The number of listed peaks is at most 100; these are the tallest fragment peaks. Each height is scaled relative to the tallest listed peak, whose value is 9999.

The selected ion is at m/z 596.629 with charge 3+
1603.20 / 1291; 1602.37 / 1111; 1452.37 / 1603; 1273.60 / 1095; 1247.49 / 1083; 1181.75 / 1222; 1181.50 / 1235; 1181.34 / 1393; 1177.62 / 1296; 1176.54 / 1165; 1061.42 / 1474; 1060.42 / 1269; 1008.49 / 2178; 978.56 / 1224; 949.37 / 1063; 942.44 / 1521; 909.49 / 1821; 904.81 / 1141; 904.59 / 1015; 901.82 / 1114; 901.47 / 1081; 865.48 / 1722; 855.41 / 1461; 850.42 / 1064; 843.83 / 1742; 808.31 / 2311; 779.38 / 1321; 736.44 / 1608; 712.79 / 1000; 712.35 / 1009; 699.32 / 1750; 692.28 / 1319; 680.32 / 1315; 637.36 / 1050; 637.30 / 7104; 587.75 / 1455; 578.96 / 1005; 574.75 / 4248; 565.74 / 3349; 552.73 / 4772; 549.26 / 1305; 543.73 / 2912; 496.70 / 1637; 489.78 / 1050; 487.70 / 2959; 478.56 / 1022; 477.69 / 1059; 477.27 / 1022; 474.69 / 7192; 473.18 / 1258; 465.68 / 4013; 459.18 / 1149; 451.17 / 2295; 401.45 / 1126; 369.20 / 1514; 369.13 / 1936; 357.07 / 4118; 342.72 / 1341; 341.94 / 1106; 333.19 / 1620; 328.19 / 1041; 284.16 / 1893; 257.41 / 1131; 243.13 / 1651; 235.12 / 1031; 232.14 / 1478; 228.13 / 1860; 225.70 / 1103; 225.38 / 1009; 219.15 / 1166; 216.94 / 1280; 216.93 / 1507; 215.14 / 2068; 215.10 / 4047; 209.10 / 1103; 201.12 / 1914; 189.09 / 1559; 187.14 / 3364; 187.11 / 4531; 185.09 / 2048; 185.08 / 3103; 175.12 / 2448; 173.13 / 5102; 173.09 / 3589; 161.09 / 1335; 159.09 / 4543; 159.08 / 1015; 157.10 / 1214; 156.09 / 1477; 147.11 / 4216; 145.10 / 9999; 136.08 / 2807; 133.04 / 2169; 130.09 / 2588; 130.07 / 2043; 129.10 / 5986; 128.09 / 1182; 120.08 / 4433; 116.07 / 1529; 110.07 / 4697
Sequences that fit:
1. STLNVPSFSGVSQDHGR, probability 0.99
Modifications: none; Calculated mass: 1786.8598 Da; Explained intensity: 16%; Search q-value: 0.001; Source protein: FOG: Ankyrin repeat (A0A0F7SHR0); Position in protein: 969-985; Species: Phaffia rhodozyma; Neutral mass: 1786.865 Da; Order not shown by the fragments: S1-T2, L3-V5, S7-F8, G10-V11, S12-D14
Fragment matches:
637.30  y12++
110.07  immonium H
120.08  immonium F
175.12  y1
284.16  b3-H2O
699.32  y6
189.09  b2
942.44  y9
369.20  y3
232.14  y2
855.41  y8
161.09  a2
1176.54  y11
1273.60  y12

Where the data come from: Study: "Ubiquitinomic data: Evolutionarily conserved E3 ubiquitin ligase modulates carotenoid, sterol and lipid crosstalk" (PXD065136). Organism: Phaffia rhodozyma. Sample details: strain: CBS 6938; material: cells; time: 12 h culture; extract: K-ε-GG ubiquitin remnant peptide enrichment. Protein cleavage by trypsin. Instrument: Q Exactive HF-X, HCD.